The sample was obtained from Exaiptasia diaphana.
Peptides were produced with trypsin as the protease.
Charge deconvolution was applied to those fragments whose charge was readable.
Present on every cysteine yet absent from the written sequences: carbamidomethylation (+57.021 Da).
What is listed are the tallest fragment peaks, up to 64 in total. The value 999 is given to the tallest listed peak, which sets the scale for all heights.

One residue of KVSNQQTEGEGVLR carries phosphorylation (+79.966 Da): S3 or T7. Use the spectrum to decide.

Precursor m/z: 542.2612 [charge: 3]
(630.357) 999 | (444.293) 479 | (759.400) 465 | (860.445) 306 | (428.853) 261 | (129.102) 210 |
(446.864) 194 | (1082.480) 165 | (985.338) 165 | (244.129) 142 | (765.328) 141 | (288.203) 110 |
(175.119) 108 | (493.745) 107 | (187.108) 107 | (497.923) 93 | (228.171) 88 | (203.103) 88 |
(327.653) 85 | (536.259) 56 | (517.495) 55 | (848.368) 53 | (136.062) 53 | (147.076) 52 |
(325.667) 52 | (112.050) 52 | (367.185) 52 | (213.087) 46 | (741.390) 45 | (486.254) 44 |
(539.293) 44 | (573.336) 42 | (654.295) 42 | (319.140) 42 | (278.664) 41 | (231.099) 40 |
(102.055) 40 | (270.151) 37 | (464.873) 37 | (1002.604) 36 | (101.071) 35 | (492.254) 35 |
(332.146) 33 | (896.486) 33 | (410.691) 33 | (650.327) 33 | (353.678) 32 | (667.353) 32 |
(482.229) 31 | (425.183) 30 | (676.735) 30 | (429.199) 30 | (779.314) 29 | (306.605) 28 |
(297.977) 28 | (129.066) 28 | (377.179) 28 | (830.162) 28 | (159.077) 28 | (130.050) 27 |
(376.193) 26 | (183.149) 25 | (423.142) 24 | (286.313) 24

The observation of b5 2+ at 319.140, b6 at 765.328 and y8 at 860.445 is consistent with S3 and inconsistent with T7. KVS[+79.9663]NQQTEGEGVLR, with S3 as the site.

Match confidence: near certain
Identified fragments: 101.071 (imm(Q)); 102.055 (imm(E)); 175.119 (y1); 203.103 (int TE-CO); 213.087 (int TE-H2O); 228.171 (b2); 231.099 (int TE); 270.151 (b5-H3PO4 2+); 288.203 (y2); 319.140 (b5 2+); 425.183 (b7-NH3 2+); 444.293 (y4); 536.259 (parent-H2O 3+); 539.293 (b5-H3PO4); 573.336 (y5); 630.357 (y6); 667.353 (b6-H3PO4); 741.390 (y7-H2O); 759.400 (y7); 765.328 (b6); 848.368 (b7-H2O); 860.445 (y8)